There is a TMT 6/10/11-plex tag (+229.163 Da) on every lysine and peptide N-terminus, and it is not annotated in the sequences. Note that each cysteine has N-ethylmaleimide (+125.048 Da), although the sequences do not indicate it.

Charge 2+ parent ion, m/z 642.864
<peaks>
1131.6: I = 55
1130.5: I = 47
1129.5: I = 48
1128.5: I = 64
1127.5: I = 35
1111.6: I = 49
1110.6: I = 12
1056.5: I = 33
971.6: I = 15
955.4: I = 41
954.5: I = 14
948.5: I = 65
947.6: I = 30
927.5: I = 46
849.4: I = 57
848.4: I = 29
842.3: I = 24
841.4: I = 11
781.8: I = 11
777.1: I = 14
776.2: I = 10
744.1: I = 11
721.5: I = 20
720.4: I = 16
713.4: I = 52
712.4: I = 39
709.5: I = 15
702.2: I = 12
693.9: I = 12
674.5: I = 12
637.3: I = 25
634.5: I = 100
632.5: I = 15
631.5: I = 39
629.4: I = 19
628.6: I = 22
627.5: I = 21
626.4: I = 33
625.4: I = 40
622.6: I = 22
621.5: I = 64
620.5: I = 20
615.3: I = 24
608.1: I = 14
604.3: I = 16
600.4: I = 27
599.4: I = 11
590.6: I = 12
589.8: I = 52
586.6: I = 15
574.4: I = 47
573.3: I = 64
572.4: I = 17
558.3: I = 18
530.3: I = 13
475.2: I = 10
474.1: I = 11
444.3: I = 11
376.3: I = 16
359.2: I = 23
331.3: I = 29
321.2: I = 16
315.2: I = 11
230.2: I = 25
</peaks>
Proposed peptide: TLEFQVYR - very high, 99%
Elemental formula: C57[13C]4H94N13[15N]O16 | Backbone bonds with an ion: 7 of 7 | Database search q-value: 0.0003 | Protein: Transmembrane protein 131 (Tmem131, O70472) | Position in protein: 895-902 | Neutral mass: 1283.713 Da | Residues the ladder does not order: none
Matched peaks:
321.2,y2-NH3
331.3,b1
444.3,b2
573.3,b3
712.4,y5
720.4,b4
841.4,y6
848.4,b5
947.6,b6
954.5,y7
1110.6,b7

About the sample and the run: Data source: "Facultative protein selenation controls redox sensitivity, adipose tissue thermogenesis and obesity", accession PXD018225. In terms of species, the sample is from Mus musculus. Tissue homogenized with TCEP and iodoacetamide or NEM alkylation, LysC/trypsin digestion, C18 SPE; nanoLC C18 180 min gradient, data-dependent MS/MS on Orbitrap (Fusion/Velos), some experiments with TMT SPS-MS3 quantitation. Protein cleavage by trypsin. Acquired on LTQ Orbitrap Velos with CID. The fragment scans are low resolution (about ±0.5 m/z).